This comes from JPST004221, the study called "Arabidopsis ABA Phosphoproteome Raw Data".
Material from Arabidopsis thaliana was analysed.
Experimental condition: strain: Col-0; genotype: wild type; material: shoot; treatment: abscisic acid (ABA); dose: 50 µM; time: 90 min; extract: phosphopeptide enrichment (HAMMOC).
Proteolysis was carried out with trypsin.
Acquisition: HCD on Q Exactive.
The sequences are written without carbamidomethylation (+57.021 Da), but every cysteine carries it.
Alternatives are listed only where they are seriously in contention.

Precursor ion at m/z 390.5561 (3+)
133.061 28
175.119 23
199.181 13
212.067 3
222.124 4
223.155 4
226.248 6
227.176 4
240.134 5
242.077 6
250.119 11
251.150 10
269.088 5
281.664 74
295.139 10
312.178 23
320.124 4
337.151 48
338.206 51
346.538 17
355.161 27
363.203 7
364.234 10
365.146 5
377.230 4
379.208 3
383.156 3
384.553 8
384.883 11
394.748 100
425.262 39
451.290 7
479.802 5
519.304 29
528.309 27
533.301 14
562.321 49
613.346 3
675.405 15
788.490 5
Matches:
- D(-18.01)NGLLLHIHR (0.85)
Mods: dehydration on D1; Explained intensity: 68%; Taxon: Arabidopsis thaliana; Measured neutral mass: 1168.646 Da; Order not shown by the fragments: D1-N2
Assignments:
133.061 28 ?
175.119 23 y1
199.181 13 int(LL-28)
212.067 3 b2
222.124 4 ?
223.155 4 int(LH-28)
226.248 6 ?
227.176 4 int(LL)
240.134 5 ?
242.077 6 ?
250.119 11 ?
251.150 10 int(LH)
269.088 5 b3
281.664 74 y4^2+
295.139 10 ?
312.178 23 y2
320.124 4 ?
337.151 48 ?
338.206 51 y5^2+
346.538 17 ?
355.161 27 ?
363.203 7 ?
364.234 10 int(LLH)
365.146 5 b4-17
377.230 4 ?
379.208 3 ?
383.156 3 ?
384.553 8 precursor-18^3+
384.883 11 precursor-17^3+
394.748 100 y6^2+
425.262 39 y3
451.290 7 y7^2+
479.802 5 y8^2+
519.304 29 ?
528.309 27 y9-17^2+
533.301 14 ?
562.321 49 y4
613.346 3 ?
675.405 15 y5
788.490 5 y6